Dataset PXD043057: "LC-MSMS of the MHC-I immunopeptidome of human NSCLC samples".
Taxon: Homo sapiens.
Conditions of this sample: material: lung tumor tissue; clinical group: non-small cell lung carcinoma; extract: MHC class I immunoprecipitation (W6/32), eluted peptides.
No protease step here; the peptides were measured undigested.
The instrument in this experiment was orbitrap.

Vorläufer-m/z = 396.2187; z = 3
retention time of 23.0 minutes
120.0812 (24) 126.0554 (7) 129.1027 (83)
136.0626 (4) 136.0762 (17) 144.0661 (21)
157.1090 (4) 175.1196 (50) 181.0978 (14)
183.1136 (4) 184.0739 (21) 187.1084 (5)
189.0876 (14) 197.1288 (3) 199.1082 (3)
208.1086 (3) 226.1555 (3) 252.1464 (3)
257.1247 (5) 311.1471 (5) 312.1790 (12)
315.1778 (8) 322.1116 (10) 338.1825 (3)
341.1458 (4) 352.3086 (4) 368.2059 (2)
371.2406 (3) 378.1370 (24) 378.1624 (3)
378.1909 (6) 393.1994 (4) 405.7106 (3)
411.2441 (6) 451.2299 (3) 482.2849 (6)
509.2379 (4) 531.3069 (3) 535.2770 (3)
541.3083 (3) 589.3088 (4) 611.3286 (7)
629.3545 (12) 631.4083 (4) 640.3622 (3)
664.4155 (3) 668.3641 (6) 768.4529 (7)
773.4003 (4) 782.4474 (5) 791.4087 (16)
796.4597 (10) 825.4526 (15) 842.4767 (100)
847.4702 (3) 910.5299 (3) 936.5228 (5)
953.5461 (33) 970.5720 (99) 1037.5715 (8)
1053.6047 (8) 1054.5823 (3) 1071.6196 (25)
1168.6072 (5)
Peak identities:
y7: 842.4767
y8: 970.5720
y1: 175.1196
y8-NH3: 953.5461
y9: 1071.6196
imm F: 120.0812
y7-NH3: 825.4526
a2: 189.0876
y5: 629.3545
y2: 312.1790
y9-H2O: 1053.6047
y5++: 315.1778
y3: 411.2441
y4: 482.2849
y1-H2O: 157.1090
Likeliest peptide: DTKGRFAVHR - 0.99
Chemical formula: C51H83N19O14
Monoisotopic mass: 1185.6367 Da
Backbone bonds with an ion: 8 of 9
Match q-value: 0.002
Observed mass: 1185.634 Da